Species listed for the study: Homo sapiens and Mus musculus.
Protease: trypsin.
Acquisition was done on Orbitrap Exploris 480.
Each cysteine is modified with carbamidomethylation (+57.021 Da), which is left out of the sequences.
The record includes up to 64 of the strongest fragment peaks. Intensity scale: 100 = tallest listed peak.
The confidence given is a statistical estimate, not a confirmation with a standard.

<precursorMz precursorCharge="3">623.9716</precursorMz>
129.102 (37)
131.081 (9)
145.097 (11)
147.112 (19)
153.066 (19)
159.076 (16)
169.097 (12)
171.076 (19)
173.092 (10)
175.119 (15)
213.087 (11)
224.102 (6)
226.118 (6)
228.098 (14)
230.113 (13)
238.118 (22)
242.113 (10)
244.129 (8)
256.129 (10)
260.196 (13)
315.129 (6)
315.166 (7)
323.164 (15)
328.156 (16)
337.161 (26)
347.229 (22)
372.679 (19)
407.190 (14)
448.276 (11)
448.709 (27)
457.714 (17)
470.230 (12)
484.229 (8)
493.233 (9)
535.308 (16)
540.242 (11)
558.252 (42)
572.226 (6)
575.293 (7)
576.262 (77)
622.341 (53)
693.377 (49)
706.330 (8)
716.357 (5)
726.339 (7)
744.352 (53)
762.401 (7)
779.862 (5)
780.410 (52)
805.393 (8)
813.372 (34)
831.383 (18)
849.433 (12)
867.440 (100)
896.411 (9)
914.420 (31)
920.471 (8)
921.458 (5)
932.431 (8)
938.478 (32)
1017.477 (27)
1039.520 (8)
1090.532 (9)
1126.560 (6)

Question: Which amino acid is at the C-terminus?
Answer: It is lysine (K).

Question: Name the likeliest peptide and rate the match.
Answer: KDASSSPASTASSASSTSLK (confidence 99%)

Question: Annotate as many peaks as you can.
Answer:
y9: 867.440
b6: 576.262
b8: 744.352
y6: 622.341
y8: 780.410
y7: 693.377
b6-H2O: 558.252
y1-H2O: 129.102
b9-H2O: 813.372
y10: 938.478
b10-H2O: 914.420
b7²⁺: 337.161
y3: 347.229
internal-SPA-H2O: 238.118
y1: 147.112
b8²⁺: 372.679
b9: 831.383
b10-H2O²⁺: 457.714
y5: 535.308
internal-AS: 159.076
b7-H2O²⁺: 328.156
b9-H2O²⁺: 407.190
y2: 260.196
y9-H2O: 849.433
internal-PA: 169.097
y4: 448.276
internal-TA-CO: 145.097
internal-SPA: 256.129
internal-TA: 173.092
internal-AS-CO: 131.081
b11-H2O²⁺: 493.233
y10-H2O: 920.471
y11: 1039.520
b10: 932.431
b2: 244.129
b3: 315.166
y8-H2O: 762.401
b8-H2O: 726.339
y12: 1126.560
b2-H2O: 226.118
y10-NH3: 921.458
a8: 716.357